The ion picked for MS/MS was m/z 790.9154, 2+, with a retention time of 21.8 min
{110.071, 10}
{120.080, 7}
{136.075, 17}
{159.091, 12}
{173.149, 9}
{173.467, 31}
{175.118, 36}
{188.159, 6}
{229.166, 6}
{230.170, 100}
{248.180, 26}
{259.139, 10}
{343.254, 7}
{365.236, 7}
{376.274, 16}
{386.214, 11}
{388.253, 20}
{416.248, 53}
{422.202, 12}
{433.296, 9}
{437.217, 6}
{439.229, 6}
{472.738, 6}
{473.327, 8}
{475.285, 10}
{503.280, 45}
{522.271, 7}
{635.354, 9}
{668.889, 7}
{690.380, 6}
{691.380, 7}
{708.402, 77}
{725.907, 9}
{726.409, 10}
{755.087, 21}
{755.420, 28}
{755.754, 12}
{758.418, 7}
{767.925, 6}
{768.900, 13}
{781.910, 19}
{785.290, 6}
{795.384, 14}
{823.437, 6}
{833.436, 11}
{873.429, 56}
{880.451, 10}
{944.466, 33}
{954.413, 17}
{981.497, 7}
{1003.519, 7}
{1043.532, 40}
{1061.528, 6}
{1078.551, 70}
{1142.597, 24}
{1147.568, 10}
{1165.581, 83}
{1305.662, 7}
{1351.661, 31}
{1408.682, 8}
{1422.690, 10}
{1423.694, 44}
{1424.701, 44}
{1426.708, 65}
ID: (tmt)-WSPTGDAVVYTR
Est. probability: 0.99
Modified residues: a TMT 6/10/11-plex tag on the N-terminus
Calculated mass: 1579.8197 Da
Share of listed intensity explained: 58%
Cleavages seen: 10 of 11
Assignments: {"136.075": "imm Y", "159.091": "imm W", "175.118": "y1", "230.170": "tag ion", "259.139": "y2-NH3", "388.253": "a1", "416.248": "b1", "422.202": "y3-NH3", "439.229": "y3", "475.285": "a2", "503.280": "b2", "691.380": "y6-NH3", "708.402": "y6", "781.910": "parent-H2O++", "873.429": "b6", "880.451": "y8", "944.466": "b7", "981.497": "y9", "1043.532": "b8", "1061.528": "y10-NH3", "1078.551": "y10", "1142.597": "b9", "1147.568": "y11-H2O", "1165.581": "y11", "1305.662": "b10"}

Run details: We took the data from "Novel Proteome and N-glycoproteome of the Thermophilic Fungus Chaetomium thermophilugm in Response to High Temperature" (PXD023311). Origin (species): Thermochaetoides thermophila. Sample conditions: strain: CGMCC 3.17990; material: mycelium; medium: CCM medium; time: 3 days growth; temperature: 30, 50 and 55 °C mixed in one TMT set; fraction: 10. Digestion enzyme: trypsin. Acquisition details: instrument Q Exactive Plus, fragmentation HCD.